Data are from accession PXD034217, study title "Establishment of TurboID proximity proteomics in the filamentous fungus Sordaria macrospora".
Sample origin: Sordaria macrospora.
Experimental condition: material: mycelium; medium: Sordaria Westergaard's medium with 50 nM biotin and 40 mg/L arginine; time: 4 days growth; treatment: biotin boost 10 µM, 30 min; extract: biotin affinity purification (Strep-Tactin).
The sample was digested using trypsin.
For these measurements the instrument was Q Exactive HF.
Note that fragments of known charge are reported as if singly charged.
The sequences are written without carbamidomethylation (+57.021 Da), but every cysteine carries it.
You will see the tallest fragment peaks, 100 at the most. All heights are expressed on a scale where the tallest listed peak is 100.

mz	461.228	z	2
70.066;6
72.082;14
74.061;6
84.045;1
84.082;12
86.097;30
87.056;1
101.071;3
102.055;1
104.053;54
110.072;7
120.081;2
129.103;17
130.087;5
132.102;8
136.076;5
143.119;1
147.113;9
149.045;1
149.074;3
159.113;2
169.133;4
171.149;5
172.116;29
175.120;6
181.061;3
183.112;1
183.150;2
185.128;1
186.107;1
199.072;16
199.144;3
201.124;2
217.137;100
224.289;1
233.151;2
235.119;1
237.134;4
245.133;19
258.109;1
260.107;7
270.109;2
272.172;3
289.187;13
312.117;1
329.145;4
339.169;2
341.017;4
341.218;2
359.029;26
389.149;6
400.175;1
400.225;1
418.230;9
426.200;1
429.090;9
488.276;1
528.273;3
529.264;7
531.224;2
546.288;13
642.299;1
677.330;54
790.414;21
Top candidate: MLMQEAAK
Conf.: 99%
Elemental formula: C38H68N10O12S2 | Intensity explained: 67% | Bonds covered: 6 of 7 | Measured neutral mass: 920.441 Da | Termini: one end was not made by the enzyme | Residues whose order the peaks leave open: none
Identified fragments: {"a2": 217.137, "y6": 677.330, "Imm-M": 104.053, "Imm-L/I": 86.097, "y7": 790.414, "b2": 245.133, "y1-H2O": 129.103, "y3": 289.187, "y5": 546.288, "Imm-K-NH3": 84.082, "y4": 418.230, "y1": 147.113, "internal MQ": 260.107, "y5-NH3": 529.264, "internal MQE": 389.149, "y1-NH3": 130.087, "internal QEA": 329.145, "y5-H2O": 528.273, "Imm-Q": 101.071, "y6²⁺": 339.169, "y2-NH3": 201.124, "internal QE": 258.109, "Imm-E": 102.055, "Imm-E-H2O": 84.045}